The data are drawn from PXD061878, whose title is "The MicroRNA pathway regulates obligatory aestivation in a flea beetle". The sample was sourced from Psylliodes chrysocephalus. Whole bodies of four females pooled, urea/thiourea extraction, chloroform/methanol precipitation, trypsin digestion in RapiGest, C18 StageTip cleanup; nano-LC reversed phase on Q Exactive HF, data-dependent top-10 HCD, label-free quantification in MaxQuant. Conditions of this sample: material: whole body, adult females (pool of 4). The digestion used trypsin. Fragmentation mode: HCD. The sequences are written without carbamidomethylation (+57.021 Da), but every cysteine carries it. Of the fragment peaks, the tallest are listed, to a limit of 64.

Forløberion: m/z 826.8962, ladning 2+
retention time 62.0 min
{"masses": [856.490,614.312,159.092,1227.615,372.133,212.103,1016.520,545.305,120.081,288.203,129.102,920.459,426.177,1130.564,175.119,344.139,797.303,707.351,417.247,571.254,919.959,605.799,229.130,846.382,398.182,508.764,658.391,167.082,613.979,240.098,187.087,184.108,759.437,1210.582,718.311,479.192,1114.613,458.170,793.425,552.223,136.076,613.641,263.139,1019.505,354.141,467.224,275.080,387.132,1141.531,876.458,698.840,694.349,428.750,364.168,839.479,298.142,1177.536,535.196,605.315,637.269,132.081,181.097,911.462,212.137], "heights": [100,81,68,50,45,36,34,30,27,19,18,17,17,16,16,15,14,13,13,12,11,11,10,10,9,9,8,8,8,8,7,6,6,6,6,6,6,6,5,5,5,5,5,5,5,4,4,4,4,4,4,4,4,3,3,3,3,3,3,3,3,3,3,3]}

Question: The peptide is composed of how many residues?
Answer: 13 residues in total.

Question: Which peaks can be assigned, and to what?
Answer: Imm-W (159.092), y1 (175.119), a2 (212.103), b2 (240.098), internal-NC (275.080), y2 (288.203), internal-PNC (372.133), a3 (398.182), y3 (417.247), b3 (426.177), y7^2+ (428.750), y8^2+ (508.764), y4 (545.305), y10-17^2+ (605.799), y10^2+ (614.312), b5 (637.269), y5 (658.391), y11-17^2+ (698.840), y11^2+ (707.351), y6 (759.437), b6 (797.303), y7 (856.490), y8 (1016.520), y9 (1130.564), y10-17 (1210.582), y10 (1227.615)

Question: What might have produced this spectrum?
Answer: {"(-17.03)-QQWPNCPTIQEIR": "99%"}

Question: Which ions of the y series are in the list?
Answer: y1, y2, y3, y4, y5, y6, y7, y8, y9, y10 and y11.